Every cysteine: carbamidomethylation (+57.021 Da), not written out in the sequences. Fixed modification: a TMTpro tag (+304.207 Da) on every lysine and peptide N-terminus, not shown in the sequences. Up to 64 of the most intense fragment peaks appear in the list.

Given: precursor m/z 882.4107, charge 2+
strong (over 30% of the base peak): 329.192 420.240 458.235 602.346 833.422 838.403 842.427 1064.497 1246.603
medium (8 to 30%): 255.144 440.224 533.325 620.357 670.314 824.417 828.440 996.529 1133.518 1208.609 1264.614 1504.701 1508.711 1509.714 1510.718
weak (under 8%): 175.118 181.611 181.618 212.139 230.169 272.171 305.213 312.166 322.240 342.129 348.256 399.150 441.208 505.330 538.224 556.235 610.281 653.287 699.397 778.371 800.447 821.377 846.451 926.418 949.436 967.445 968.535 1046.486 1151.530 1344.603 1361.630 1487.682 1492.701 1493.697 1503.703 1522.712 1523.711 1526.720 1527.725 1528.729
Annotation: 175.118 = y1; 272.171 = y2; 329.192 = y3; 458.235 = y4; 670.314 = y6; 838.403 = y8; 967.445 = y9; 1064.497 = y10; 420.240 = b1; 533.325 = b2; 926.418 = b5; 255.144 = y2-NH3; 312.166 = y3-NH3; 440.224 = y4-H2O; 441.208 = y4-NH3; 556.235 = y5-NH3; 653.287 = y6-NH3; 821.377 = y8-NH3; 949.436 = y9-H2O; 1046.486 = y10-H2O; 1133.518 = y11-H3PO4; 1246.603 = y12-H3PO4; 602.346 = b3-H3PO4; 699.397 = b4-H3PO4; 828.440 = b5-H3PO4; 996.529 = b7-H3PO4; 1208.609 = b9-H3PO4; 505.330 = a2; 833.422 = precursor-H3PO4++; 342.129 = internal PDE; 399.150 = internal PDEG; 305.213 = whole tag
Interpretation: DLS[Phospho]PEPAPDEGPR - 99%
Modified residues: phosphorylation on S3
Calculated mass: 1762.8100 Da
Error: -1.8 ppm
Share of listed intensity explained: 73%
Bond coverage: 10 of 12
Taxon: Homo sapiens
Observed mass: 1762.807 Da

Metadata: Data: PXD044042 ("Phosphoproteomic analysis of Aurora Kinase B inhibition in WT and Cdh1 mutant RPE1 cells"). The material is from Homo sapiens. Conditions of this sample: strain: RPE1; material: cells; tmt mix: wild type and Cdh1 mutant, barasertib and untreated. The enzyme used for digestion was trypsin. The mass spectrometer used was Orbitrap Eclipse, with HCD as the fragmentation method.